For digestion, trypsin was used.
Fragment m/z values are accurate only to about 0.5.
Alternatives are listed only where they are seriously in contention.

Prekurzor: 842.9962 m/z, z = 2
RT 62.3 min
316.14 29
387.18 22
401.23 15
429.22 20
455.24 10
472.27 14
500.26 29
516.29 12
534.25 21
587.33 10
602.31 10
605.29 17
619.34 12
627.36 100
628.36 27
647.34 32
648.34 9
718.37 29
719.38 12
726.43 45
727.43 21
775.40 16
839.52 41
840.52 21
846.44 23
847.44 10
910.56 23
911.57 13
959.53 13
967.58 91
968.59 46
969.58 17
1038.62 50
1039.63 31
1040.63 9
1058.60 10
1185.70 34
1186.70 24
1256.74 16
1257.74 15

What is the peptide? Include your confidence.
LAMLAFAGALVPELLR
Confidence in the match: almost certain

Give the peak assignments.
627.36: y5; 967.58: y9; 1038.62: y10; 968.59: y9 M+1; 726.43: y6; 839.52: y7; 1185.70: y11; 647.34: b6; 1039.63: y10 M+1; 500.26: b5; 718.37: b7; 316.14: b3; 628.36: y5 M+1; 1186.70: y11 M+1; 910.56: y8; 846.44: b9; 727.43: y6 M+1; 840.52: y7 M+1; 429.22: b4; 775.40: b8; 1256.74: y12; 401.23: y3; 1257.74: y12 M+1; 472.27: a5; 959.53: b10; 911.57: y8 M+1; 719.38: b7 M+1; 619.34: a6; 1058.60: b11; 847.44: b9 M+1; 648.34: b6 M+1

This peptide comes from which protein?
Chloroplast light-harvesting complex I protein (Lhca9, A8HPE0), residues 21 to 36.

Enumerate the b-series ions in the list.
b3, b4, b5, b6, b7, b8, b9, b10 and b11.

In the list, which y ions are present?
y3, y5, y6, y7, y8, y9, y10, y11 and y12.

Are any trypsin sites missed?
Zero missed sites.